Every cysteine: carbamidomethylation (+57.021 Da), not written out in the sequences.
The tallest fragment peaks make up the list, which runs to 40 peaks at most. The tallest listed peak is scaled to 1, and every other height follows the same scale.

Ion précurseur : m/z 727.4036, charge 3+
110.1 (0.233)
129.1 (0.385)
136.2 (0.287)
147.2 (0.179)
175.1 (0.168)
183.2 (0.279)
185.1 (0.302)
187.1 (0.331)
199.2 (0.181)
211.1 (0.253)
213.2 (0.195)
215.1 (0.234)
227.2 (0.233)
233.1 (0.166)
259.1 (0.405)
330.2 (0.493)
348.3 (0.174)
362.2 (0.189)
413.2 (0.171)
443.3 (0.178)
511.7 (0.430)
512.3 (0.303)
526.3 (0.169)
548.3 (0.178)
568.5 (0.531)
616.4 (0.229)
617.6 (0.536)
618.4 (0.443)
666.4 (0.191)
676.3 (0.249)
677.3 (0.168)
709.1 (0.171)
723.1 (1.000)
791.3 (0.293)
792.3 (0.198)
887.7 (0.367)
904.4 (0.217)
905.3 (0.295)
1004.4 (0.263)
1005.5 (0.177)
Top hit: LLKPEADISPLVIDGAWGTGK
Chance of being right: 90%
Close rivals: none in contention
Modified residues: none; Formula: C100H162N24O30; Calculated monoisotopic mass: 2179.1889 Da; Error: +0.0 ppm; Explained intensity: 18%; Cleavages seen: 7 of 20; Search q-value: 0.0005; Observed mass: 2179.189 Da
Marked peaks: 129.1 [y1-H2O+] | 791.3 [y8+] | 676.3 [y7+] | 227.2 [b2+] | 904.4 [y9+] | 362.2 [y4+] | 199.2 [a2+] | 147.2 [y1+] | 548.3 [y5+]

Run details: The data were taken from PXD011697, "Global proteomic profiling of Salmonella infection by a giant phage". Origin (species): Salmonella phage SPN3US. Conditions of this sample: material: cells; medium: M9CA medium with glucose. The digesting enzyme was trypsin. What were the spectra measured on? Orbitrap Fusion Lumos. MS2 resolution: low (0.5 m/z tolerance).